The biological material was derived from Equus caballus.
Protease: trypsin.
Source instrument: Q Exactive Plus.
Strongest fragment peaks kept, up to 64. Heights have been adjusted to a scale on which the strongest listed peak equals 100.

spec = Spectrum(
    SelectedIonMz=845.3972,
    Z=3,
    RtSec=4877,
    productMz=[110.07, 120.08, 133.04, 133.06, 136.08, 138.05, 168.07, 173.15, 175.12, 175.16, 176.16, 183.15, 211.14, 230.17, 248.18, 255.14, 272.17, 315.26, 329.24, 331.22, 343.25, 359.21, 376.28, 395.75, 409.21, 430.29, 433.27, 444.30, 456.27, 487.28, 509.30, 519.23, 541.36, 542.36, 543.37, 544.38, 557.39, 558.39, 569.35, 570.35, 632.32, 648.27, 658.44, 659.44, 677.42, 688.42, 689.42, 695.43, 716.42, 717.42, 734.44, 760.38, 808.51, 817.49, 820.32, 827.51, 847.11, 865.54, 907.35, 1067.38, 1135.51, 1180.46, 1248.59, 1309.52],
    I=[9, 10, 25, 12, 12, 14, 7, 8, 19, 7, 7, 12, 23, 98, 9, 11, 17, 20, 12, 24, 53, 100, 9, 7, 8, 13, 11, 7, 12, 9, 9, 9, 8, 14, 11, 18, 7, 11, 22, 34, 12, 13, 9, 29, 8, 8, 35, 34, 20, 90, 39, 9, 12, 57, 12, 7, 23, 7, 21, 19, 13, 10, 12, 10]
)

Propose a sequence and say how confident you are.
[TMT6plex]-LPPGTIGTC[Carbamidomethyl]VELC[Carbamidomethyl]SGDESC[Carbamidomethyl]PR (prob. 90%)

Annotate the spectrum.
133.04 is immonium C(cam); 175.12 is y1+; 230.17 is intact tag; 255.14 is y2-NH3+; 272.17 is y2+; 315.26 is a1+; 343.25 is b1+; 519.23 is y4+; 648.27 is y5+; 677.42 is b5-H2O+; 695.43 is b5+; 808.51 is b6+; 820.32 is y7+; 865.54 is b7+; 907.35 is y8+; 1067.38 is y9+; 1180.46 is y10+; 1309.52 is y11+